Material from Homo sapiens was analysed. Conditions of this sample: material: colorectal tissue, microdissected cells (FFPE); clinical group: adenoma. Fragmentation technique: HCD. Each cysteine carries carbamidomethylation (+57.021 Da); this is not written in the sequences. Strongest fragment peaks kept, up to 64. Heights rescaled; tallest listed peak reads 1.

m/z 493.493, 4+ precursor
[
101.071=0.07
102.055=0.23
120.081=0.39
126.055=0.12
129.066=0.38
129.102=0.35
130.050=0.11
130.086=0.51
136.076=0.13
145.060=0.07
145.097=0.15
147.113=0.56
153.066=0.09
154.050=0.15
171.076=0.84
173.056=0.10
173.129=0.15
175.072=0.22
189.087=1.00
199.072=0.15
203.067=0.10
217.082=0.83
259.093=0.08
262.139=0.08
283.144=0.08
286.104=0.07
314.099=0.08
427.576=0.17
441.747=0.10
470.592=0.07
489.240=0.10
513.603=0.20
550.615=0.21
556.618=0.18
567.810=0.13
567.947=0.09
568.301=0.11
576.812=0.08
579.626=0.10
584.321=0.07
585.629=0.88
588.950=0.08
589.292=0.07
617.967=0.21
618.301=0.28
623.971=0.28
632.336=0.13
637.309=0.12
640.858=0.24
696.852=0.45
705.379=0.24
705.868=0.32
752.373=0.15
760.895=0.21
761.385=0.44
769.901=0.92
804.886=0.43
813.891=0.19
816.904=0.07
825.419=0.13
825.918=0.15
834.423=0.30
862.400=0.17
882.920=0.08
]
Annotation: 147.113 (y1), 262.139 (y2), 441.747 (y7 2+), 584.321 (y9 2+), 640.858 (y10 2+), 427.576 (y10 3+), 705.379 (y11 2+), 470.592 (y11 3+), 769.901 (y12 2+), 513.603 (y12 3+), 834.423 (y13 2+), 556.618 (y13 3+), 585.629 (y14 3+), 623.971 (y15 3+), 217.082 (b2), 129.102 (y1-H2O), 130.086 (y1-NH3), 760.895 (y12-H2O 2+), 761.385 (y12-NH3 2+), 825.419 (y13-H2O 2+), 825.918 (y13-NH3 2+), 199.072 (b2-H2O), 286.104 (b3-H2O), 189.087 (a2), 489.240 (precursor-NH3 4+), 175.072 (int DS-CO), 203.067 (int DS), 259.093 (int EE), 102.055 (E immonium), 120.081 (F immonium)
Sequence: TDSEEEIREAFRVFDK [99%]
Theoretical neutral mass: 1969.9381 Da
Backbone bonds with an ion: 10 of 15
Observed mass: 1969.943 Da